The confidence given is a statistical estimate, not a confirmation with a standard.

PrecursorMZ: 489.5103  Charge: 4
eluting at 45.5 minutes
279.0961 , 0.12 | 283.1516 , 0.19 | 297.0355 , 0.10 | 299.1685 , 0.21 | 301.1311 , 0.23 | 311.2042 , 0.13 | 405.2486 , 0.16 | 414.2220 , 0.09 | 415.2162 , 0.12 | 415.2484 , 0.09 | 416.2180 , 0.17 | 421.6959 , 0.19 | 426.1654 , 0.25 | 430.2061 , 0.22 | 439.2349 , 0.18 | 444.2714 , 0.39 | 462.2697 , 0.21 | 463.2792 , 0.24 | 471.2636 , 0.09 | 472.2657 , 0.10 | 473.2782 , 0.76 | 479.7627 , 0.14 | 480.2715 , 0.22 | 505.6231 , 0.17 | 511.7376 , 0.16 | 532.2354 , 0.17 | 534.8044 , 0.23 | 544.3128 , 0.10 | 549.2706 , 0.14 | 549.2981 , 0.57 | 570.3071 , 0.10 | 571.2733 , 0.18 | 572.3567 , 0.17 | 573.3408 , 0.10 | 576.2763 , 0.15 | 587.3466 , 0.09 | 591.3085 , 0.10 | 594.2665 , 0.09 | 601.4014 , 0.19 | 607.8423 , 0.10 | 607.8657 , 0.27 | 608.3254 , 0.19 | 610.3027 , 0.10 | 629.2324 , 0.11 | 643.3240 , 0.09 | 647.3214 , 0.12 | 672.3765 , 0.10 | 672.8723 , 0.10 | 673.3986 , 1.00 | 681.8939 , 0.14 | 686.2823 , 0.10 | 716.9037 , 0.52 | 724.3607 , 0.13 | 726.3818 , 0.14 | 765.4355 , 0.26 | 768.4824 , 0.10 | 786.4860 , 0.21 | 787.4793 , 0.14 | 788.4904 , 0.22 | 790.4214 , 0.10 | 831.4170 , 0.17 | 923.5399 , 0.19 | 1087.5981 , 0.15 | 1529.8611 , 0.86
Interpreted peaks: 473.2782 (y4); 572.3567 (y5); 673.3986 (y6); 786.4860 (y7); 923.5399 (y8); 462.2697 (y8²⁺); 607.8423 (y10²⁺); 716.9037 (y12²⁺); 1529.8611 (y13); 765.4355 (y13²⁺); 426.1654 (b3); 594.2665 (b5); 768.4824 (y7-H2O); 534.8044 (y9-H2O²⁺); 672.3765 (y11-H2O²⁺); 672.8723 (y11-NH3²⁺); 576.2763 (b9-H2O²⁺); 279.0961 (YD internal); 299.1685 (VAQ internal); 301.1311 (YH internal); 439.2349 (FKY internal)
Top candidate: FYDPAFKYHLTVAQVR (99%)
Modifications: none | Chemical formula: C94H135N23O23 | Calculated mass: 1954.0101 Da | Matched intensity: 47% | Bond coverage: 9 of 15 | Species: Bos taurus | Precursor neutral mass: 1954.012 Da | Order not fixed by the main ion series: F1-D3, K7-Y8, A13-R16

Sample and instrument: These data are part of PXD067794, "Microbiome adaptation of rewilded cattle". The biological source of the sample is Bos taurus. Sample conditions: material: feces; setting: rewilded free-ranging herd, forest and coastal foraging; extract: microbial cell protein, in-gel tryptic digest. The proteins were cleaved with trypsin. Instrument | timsTOF Pro.